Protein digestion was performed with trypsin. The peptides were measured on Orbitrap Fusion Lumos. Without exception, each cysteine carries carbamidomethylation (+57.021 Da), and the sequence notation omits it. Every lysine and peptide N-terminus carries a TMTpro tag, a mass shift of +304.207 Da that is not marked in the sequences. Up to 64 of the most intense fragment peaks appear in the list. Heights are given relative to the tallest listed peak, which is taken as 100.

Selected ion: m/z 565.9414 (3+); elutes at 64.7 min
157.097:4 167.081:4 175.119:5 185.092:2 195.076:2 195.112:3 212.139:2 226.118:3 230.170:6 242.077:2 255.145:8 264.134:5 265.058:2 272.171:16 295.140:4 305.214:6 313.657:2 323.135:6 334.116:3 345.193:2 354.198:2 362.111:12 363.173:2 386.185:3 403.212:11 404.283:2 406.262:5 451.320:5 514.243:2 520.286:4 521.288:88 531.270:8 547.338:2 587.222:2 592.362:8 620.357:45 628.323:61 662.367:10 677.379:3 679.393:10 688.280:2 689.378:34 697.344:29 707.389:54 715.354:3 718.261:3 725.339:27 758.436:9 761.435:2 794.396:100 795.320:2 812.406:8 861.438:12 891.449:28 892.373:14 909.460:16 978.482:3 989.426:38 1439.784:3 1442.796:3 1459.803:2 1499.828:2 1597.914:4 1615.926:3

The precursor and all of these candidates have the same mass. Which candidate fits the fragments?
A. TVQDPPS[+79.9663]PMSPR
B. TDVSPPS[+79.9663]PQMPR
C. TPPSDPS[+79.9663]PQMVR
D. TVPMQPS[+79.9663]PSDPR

Candidate B.

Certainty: 99%
Interpreted peaks: {"157.097": "int(SP-CO)", "167.081": "int(SP-H2O)", "175.119": "y1+", "185.092": "int(SP)", "195.112": "int(PP)", "226.118": "int(PQ)", "255.145": "y2-NH3+", "265.058": "int(PS[+79.9663])", "272.171": "y2+", "305.214": "cleaved tag", "362.111": "int(PPS[+79.9663])", "386.185": "y3-NH3+", "403.212": "y3+", "406.262": "b1+", "514.243": "y4-NH3+", "521.288": "b2+", "531.270": "y4+", "587.222": "int(PPS[+79.9663]PQ)", "592.362": "a3+", "620.357": "b3+", "628.323": "y5+", "679.393": "a4+", "689.378": "b4-H2O+", "697.344": "y6-H3PO4+", "707.389": "b4+", "718.261": "int(PPS[+79.9663]PQM)", "794.396": "y7-H3PO4+", "795.320": "y6+", "891.449": "y8-H3PO4+", "892.373": "y7+", "978.482": "y9-H3PO4+", "989.426": "y8+"}